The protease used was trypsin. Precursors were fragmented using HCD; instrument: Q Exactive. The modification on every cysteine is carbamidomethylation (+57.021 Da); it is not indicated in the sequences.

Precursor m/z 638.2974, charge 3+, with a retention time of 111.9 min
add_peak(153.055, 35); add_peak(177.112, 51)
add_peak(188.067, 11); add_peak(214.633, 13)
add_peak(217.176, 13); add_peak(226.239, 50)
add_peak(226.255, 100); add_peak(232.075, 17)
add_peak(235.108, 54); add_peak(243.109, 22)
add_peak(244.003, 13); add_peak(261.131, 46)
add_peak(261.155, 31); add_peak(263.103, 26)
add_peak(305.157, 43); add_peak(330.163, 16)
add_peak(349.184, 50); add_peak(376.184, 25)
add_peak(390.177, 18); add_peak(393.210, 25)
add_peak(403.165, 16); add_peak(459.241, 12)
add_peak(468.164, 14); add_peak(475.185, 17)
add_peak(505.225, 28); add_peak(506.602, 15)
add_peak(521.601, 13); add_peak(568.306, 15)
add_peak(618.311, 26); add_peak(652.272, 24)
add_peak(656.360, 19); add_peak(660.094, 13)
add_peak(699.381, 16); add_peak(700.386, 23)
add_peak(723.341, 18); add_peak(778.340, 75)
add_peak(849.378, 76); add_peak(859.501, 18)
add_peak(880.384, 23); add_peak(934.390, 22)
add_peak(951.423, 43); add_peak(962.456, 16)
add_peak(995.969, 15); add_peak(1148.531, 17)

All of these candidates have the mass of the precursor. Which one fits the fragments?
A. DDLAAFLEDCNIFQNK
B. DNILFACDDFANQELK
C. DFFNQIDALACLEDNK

Answer: C

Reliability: 99%
Interpreted peaks: 235.108 is a2, 261.155 is y2, 263.103 is b2, 376.184 is y3, 390.177 is int. FNQ, 403.165 is int. CLE, 505.225 is y4, 618.311 is y5, 652.272 is b5, 778.340 is y6, 849.378 is y7, 880.384 is b7, 934.390 is b8-NH3, 951.423 is b8, 962.456 is y8, 1148.531 is y10